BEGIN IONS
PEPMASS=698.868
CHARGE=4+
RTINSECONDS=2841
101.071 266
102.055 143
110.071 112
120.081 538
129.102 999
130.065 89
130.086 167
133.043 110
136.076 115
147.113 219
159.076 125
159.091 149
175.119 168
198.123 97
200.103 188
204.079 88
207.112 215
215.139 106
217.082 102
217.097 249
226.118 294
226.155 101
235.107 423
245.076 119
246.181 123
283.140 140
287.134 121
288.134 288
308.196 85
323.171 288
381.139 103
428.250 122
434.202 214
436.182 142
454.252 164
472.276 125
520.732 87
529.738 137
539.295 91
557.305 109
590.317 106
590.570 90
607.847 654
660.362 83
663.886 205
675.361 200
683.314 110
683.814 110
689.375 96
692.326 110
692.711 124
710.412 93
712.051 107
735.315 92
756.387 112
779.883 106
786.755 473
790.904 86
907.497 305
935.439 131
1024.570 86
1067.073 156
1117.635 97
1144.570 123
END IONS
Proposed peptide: FSAQPQGPPPAKGEGGAPPLPPREPPSK with an M+1 precursor, probability 0.90
Modified residues: none
Monoisotopic mass: 2790.4453 Da
Share of listed intensity explained: 64%
Bonds covered: 10 of 27
Protein: Zinc finger protein 516 (ZNF516, Q92618)
Taxon: Homo sapiens
Peak labels: 129.10 y1-H2O | 607.85 y11++ | 120.08 F immonium | 786.76 y24+++ | 235.11 b2 | 907.50 y8 | 226.12 internal-QP | 323.17 internal-GAPP | 288.13 b3-H2O | 101.07 Q immonium | 217.10 b2-H2O | 147.11 y1 | 207.11 a2 | 434.20 b4 | 200.10 internal-AQ | 130.09 y1-NH3 | 454.25 y8++ | 1067.07 y22++ | 102.06 E immonium | 283.14 internal-PQG | 159.08 internal-SA | 692.71 y21+++ | 428.25 y4 | 287.13 internal-SAQ | 198.12 internal-QP-CO | 1117.64 y10 | 308.20 internal-PPL | 660.36 y20+++

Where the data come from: Sample origin: Homo sapiens. Recorded for this sample: method: strong cation exchange fractionation; extract: strong cation exchange peptide fraction; fraction: SCX fraction 5. Cleaved with trypsin. Peptides were fragmented with HCD.